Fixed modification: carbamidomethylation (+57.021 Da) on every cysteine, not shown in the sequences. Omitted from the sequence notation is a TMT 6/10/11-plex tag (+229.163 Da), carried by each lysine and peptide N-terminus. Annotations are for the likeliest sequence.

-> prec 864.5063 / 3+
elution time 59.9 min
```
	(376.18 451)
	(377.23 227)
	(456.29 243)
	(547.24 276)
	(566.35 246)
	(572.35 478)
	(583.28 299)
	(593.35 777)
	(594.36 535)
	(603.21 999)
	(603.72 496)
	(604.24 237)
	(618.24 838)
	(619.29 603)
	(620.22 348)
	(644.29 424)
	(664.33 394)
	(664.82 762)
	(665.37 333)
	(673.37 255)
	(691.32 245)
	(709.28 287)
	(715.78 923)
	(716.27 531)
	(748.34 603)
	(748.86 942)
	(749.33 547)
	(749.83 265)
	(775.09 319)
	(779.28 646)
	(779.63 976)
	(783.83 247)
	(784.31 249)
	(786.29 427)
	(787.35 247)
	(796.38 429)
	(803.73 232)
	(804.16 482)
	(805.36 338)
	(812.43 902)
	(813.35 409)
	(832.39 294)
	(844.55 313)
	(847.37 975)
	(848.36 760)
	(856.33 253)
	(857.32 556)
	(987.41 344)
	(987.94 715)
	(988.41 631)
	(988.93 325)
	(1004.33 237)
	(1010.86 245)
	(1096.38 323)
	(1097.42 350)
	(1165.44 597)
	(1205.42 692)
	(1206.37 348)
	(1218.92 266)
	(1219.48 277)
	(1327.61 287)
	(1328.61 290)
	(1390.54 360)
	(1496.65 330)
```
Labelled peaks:
| m/z | ion |
|---|---|
| 376.18 | y1 |
| 547.24 | b3 |
| 572.35 | y3 |
| 618.24 | b4 |
| 664.33 | y8(2+) |
| 673.37 | y4 |
| 748.86 | y10(2+) |
| 784.31 | y11(2+) |
| 786.29 | b6 |
| 787.35 | b6 iso1 |
| 857.32 | b7 |
| 987.94 | y16(2+) |
| 1010.86 | b17(2+) |
Sequence: SETAPAAPAAAPPAEKTPVK
Estimated probability: 65%
Could also be: SETAPAAPAAPAPAEKTPVK, probability 20%; something unlisted, probability 15%

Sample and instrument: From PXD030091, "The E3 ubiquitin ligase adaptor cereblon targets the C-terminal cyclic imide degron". Species listed for the study: Homo sapiens and Bos taurus. Sample conditions: strain: MM.1S; material: cells. The peptides come from proteins digested with trypsin. Spectra from Orbitrap Fusion Lumos, fragmentation method CID. Fragments were measured at unit resolution, so match them within 0.5 m/z.